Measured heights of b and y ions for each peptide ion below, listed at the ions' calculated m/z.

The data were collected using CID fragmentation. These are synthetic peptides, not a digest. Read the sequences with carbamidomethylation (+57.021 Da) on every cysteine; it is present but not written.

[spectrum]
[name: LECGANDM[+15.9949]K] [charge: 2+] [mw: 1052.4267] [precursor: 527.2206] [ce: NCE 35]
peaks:
243.134|35 b2
294.148|25 y2
326.142|1 y6(2+)
403.165|21 b3
406.157|51 y7(2+)
409.175|5 y3
460.186|2 b4
470.679|6 y8(2+)
523.218|2 y4
594.255|4 y5
645.266|3 b6
651.277|37 y6
760.293|20 b7
811.307|100 y7
907.328|3 b8
940.350|3 y8

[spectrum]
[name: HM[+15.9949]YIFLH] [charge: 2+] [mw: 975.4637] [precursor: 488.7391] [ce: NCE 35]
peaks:
156.077|55 y1
269.161|13 y2
285.102|20 b2
354.662|2 b5(2+)
411.204|4 b6(2+)
416.229|21 y3
420.210|10 y6(2+)
448.165|22 b3
529.313|8 y4
561.249|13 b4
692.377|43 y5
708.317|24 b5
821.401|100 b6
839.412|34 y6

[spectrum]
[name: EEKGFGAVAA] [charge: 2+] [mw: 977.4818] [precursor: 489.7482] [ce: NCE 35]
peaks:
161.092|40 y2
259.092|3 b2
260.160|25 y3
331.198|3 y4
387.187|9 b3
388.219|20 y5
409.706|18 b8(2+)
444.209|3 b4
445.224|100 b9(2+)
535.287|2 y6
591.277|5 b5
592.309|5 y7
648.299|3 b6
719.336|8 b7
720.404|11 y8
818.404|31 b8

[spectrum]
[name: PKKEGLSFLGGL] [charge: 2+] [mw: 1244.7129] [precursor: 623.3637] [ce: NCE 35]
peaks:
189.123|2 y2
226.155|13 b2
246.145|6 y3
354.250|5 b3
359.229|15 y4
370.719|1 b7(2+)
444.253|10 b8(2+)
483.293|13 b4
500.795|100 b9(2+)
506.297|13 y5
510.790|2 y10(2+)
529.306|37 b10(2+)
540.314|7 b5
557.816|59 b11(2+)
574.837|29 y11(2+)
593.329|22 y6
653.398|53 b6
706.413|4 y7
740.430|18 b7
763.435|11 y8
887.499|26 b8
892.477|11 y9
1000.583|29 b9
1020.572|50 y10
1057.604|6 b10
1114.625|4 b11
1148.667|6 y11

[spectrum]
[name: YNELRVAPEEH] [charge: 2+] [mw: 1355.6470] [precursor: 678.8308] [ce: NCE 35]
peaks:
278.114|3 b2
285.119|9 y2
407.156|4 b3
414.162|2 y3
423.727|2 b7(2+)
475.756|9 y8(2+)
511.215|68 y4
520.240|2 b4
540.278|5 y9(2+)
582.252|10 y5
597.299|5 y10(2+)
601.296|2 b10(2+)
775.410|13 b6
837.421|6 y7
846.447|100 b7
943.500|3 b8
950.505|8 y8
1072.542|41 b9
1079.548|4 y9
1201.585|80 b10

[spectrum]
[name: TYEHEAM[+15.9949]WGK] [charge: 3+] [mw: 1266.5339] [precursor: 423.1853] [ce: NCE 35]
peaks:
147.113|1 y1
204.134|2 y2
265.118|17 b2
266.114|4 b4(2+)
330.635|2 b5(2+)
366.153|3 b6(2+)
369.168|1 y6(2+)
390.214|8 y3
394.161|1 b3
437.697|11 y7(2+)
439.671|2 b7(2+)
502.219|100 y8(2+)
531.220|3 b4
532.711|2 b8(2+)
537.249|5 y4
561.221|4 b9(2+)
583.750|59 y9(2+)
608.286|4 y5
737.329|5 y6

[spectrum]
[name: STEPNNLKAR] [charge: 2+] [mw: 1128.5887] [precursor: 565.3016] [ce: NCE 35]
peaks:
175.119|5 y1
189.087|1 b2
246.156|6 y2
301.193|3 y5(2+)
318.130|1 b3
358.214|3 y6(2+)
374.251|7 y3
406.741|100 y7(2+)
415.182|3 b4
442.727|9 b8(2+)
471.262|12 y8(2+)
487.335|10 y4
521.786|7 y9(2+)
529.225|6 b5
601.378|7 y5
643.268|1 b6
715.421|5 y6
756.352|2 b7
812.474|69 y7
884.447|1 b8
941.516|8 y8
955.484|8 b9

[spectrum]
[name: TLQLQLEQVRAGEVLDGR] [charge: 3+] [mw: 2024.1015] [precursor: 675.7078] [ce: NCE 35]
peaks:
215.139|5 b2
232.140|4 y2
343.198|9 b3
344.685|1 y6(2+)
347.167|2 y3
456.282|6 b4
460.251|6 y4
486.765|17 y9(2+)
536.299|18 y10(2+)
559.320|6 y5
584.340|7 b5
600.328|19 y11(2+)
605.351|41 b10(2+)
640.870|6 b11(2+)
664.849|27 y12(2+)
688.362|2 y6
697.424|5 b6
721.392|28 y13(2+)
733.902|7 b13(2+)
745.384|4 y7
783.436|7 b14(2+)
785.421|49 y14(2+)
816.421|6 y8
826.467|4 b7
839.978|2 b15(2+)
841.963|79 y15(2+)
897.491|19 b16(2+)
905.992|100 y16(2+)
954.525|3 b8
962.534|2 y17(2+)
1053.594|5 b9

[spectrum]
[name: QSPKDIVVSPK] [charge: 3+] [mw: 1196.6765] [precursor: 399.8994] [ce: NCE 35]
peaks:
216.098|18 b2
265.171|9 y5(2+)
313.151|27 b3
321.713|18 y6(2+)
331.198|18 y3
379.226|64 y7(2+)
384.716|36 b7(2+)
430.266|100 y4
491.800|82 y9(2+)
529.334|36 y5

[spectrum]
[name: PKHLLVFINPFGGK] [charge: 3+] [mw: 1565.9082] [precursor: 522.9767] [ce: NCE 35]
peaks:
204.134|2 y2
226.155|5 b2
253.142|5 y5(2+)
261.156|9 y3
295.195|12 b5(2+)
310.164|3 y6(2+)
344.729|48 b6(2+)
363.214|2 b3
366.706|13 y7(2+)
408.224|6 y4
418.263|50 b7(2+)
440.240|28 y8(2+)
474.805|100 b8(2+)
476.298|16 b4
489.774|25 y9(2+)
505.277|84 y5
531.827|17 b9(2+)
546.316|5 y10(2+)
589.382|20 b5
602.858|3 y11(2+)
619.320|72 y6
653.887|12 b11(2+)
671.388|14 y12(2+)
682.398|10 b12(2+)
688.450|27 b6
710.909|5 b13(2+)
732.404|42 y7
735.435|9 y13(2+)
835.519|15 b7
879.472|33 y8
948.603|4 b8
978.541|8 y9

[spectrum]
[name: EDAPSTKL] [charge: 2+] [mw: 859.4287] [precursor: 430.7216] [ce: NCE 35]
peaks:
132.102|10 y1
245.077|5 b2
260.197|24 y2
273.168|100 y5(2+)
308.687|17 y6(2+)
316.114|5 b3
361.245|12 y3
365.174|2 b7(2+)
413.167|54 b4
448.277|28 y4
545.329|70 y5
616.366|11 y6
729.341|5 b7